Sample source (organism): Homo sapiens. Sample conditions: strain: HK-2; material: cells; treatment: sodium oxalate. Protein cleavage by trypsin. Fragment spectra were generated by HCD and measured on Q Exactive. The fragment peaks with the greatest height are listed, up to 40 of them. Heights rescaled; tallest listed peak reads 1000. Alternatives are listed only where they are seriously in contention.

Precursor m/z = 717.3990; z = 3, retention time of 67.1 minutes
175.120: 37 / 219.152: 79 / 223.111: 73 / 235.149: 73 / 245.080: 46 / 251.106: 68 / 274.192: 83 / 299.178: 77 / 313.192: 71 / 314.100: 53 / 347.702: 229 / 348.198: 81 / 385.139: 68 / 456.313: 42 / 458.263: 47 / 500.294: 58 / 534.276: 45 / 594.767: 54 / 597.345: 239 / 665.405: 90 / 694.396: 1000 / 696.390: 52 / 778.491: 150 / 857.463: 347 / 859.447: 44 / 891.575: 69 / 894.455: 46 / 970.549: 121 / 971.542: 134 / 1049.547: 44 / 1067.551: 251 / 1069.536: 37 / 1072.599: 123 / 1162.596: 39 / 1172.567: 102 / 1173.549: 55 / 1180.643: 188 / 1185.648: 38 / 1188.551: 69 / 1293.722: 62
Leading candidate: EDSAPSKPVVGIIYPPPEVR
Probability: 90%
Modified residues: none; Elemental formula: C98H156N24O30; Precursor error: +15.4 ppm; Share of listed intensity explained: 66%; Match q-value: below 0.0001; Protein's organism: Homo sapiens; Neutral mass: 2149.175 Da; Stretches of unproven order: E1-D2, S3-G11, P17-E18
Assignments: y1 = 175.120, b2 = 245.080, y2 = 274.192, y5^2 = 299.178, int. PSK = 313.192, b3-H2O = 314.100, y6^2 = 347.702, b4-H2O = 385.139, y4 = 500.294, b11^2 = 534.276, y5 = 597.345, y6 = 694.396, y7 = 857.463, y8 = 970.549, b11-H2O = 1049.547, b11 = 1067.551, b12 = 1180.643, b13 = 1293.722